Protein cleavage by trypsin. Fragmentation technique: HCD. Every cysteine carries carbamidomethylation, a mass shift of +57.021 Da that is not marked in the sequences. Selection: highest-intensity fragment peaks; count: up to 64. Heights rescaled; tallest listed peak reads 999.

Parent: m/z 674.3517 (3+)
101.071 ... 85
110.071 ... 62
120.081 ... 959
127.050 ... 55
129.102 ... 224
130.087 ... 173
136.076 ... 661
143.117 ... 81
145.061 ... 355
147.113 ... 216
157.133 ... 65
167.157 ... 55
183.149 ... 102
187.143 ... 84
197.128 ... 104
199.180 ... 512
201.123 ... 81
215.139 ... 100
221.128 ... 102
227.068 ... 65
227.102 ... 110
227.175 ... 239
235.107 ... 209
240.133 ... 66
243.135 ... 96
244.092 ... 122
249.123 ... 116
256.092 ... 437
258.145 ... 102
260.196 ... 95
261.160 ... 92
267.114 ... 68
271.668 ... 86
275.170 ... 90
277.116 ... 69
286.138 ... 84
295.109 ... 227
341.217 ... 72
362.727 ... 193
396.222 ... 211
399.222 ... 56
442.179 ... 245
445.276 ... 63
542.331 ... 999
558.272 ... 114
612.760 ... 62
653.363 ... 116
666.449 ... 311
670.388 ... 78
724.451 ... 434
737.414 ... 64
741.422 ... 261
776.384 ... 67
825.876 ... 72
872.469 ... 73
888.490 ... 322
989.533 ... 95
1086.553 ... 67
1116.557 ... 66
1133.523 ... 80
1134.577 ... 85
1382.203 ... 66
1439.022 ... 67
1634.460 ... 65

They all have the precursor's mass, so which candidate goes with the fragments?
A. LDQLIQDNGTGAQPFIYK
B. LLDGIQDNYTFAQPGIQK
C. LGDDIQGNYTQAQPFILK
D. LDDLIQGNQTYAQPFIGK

Candidate B, LLDGIQDNYTFAQPGIQK.

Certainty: 99%
Annotated peaks: 147.113 y1; 275.170 y2; 445.276 y4; 542.331 y5; 271.668 y5(2+); 670.388 y6; 741.422 y7; 888.490 y8; 989.533 y9; 227.175 b2; 399.222 b4; 129.102 y1-18; 130.087 y1-17; 258.145 y2-17; 653.363 y6-17; 199.180 a2; 221.128 int TF-28; 244.092 int QD; 249.123 int TF; 286.138 int LDG; 396.222 int QPGI; 101.071 Q immonium; 120.081 F immonium; 136.076 Y immonium